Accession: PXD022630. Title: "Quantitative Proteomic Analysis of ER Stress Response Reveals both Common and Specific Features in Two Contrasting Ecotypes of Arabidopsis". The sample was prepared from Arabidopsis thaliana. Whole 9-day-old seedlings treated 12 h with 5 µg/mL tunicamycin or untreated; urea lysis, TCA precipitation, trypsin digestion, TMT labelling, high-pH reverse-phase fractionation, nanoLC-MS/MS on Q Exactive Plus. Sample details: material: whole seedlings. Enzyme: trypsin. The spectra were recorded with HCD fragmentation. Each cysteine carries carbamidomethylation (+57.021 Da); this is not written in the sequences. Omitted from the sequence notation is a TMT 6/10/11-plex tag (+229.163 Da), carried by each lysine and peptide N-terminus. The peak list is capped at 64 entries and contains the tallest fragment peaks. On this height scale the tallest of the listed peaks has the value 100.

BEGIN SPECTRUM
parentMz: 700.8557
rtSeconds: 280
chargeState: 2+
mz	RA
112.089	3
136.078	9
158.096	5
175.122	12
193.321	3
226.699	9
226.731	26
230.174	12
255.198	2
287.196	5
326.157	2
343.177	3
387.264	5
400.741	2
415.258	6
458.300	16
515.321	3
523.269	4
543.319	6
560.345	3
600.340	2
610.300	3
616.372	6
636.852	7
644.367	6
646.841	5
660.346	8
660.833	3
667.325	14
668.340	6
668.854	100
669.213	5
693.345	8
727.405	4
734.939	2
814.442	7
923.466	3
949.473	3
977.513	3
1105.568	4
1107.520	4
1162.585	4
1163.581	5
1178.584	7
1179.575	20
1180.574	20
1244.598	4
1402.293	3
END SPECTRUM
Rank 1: GQQTM(ox)SYQGR (0.99)
Mods: oxidation on M5
Precursor mass error: +17.9 ppm
Matched intensity: 55%
Cleavages seen: 7 of 9
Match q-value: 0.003
Neutral mass: 1399.697 Da
Residues whose order the peaks leave open: Y7-G9
Ions assigned: 175.122: y1; 523.269: y4; 610.300: y5; 287.196: b1; 415.258: b2; 543.319: b3; 644.367: b4; 158.096: y1-NH3; 343.177: y3-NH3; 693.345: y6-CH4SO; 727.405: b5-CH4SO; 814.442: b6-CH4SO; 977.513: b7-CH4SO; 1105.568: b8-CH4SO; 1162.585: b9-CH4SO; 387.264: a2; 515.321: a3; 616.372: a4; 668.854: p-CH4SO²⁺; 112.089: immonium R-NH3; 136.078: immonium Y; 230.174: cleaved tag; 1163.581: b9-CH4SO M+1